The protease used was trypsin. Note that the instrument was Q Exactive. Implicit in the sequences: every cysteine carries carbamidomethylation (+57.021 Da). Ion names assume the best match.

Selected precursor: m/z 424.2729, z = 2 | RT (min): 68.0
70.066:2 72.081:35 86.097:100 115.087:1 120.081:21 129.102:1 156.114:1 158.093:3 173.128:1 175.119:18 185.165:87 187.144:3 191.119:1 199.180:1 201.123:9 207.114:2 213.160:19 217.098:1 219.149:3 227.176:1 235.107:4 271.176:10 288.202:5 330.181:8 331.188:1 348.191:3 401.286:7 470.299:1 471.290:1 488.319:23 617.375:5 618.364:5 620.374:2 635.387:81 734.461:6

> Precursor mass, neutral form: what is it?
With 1.00728 as the proton mass, (m/z − 1.00728) × 2 = 846.531 Da.

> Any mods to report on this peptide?
None.

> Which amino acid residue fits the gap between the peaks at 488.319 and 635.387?
A gap of 147.068 fits phenylalanine (F), residue mass 147.068.

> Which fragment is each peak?
175.119 is y1+, 288.202 is y2+, 401.286 is y3+, 488.319 is y4+, 635.387 is y5+, 734.461 is y6+, 213.160 is b2+, 158.093 is y1-NH3+, 271.176 is y2-NH3+, 471.290 is y4-NH3+, 617.375 is y5-H2O+, 618.364 is y5-NH3+, 185.165 is a2+, 173.128 is int(SI-CO), 199.180 is int(II-CO), 201.123 is int(SI), 207.114 is int(FS-CO), 217.098 is int(FS-H2O), 227.176 is int(II), 235.107 is int(FS), 330.181 is int(FSI-H2O), 348.191 is int(FSI), 72.081 is imm(V), 86.097 is imm(L/I), 120.081 is imm(F)

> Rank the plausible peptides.
1. LVFSIIR | 0.98